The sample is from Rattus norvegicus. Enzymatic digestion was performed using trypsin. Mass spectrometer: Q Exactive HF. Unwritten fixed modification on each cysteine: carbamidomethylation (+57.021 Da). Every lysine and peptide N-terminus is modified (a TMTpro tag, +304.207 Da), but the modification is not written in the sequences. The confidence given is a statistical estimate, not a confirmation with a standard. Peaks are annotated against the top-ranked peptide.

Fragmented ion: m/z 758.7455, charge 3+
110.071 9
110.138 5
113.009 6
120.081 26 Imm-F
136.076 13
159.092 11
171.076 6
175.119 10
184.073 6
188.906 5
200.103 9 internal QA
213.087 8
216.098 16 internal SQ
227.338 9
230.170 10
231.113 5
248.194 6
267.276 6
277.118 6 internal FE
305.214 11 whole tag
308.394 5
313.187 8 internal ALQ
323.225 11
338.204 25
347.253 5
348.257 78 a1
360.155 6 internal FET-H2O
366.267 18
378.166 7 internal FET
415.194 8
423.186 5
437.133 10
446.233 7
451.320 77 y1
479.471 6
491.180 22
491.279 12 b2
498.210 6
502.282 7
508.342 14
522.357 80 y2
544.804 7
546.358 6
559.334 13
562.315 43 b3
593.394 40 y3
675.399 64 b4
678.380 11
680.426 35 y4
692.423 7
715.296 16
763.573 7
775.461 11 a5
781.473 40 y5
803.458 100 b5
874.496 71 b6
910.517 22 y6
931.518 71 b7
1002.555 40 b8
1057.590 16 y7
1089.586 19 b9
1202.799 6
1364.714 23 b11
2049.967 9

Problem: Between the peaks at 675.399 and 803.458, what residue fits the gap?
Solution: Gap: 128.059 | Match: glutamine (Q) | Residue mass: 128.059

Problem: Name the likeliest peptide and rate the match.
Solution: ADALQAGASQFETSAAK
Confidence: 99%

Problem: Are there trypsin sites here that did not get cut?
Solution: Count: 0.

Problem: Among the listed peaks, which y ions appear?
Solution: y1, y2, y3, y4, y5, y6 and y7.

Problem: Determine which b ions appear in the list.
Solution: b2, b3, b4, b5, b6, b7, b8, b9 and b11.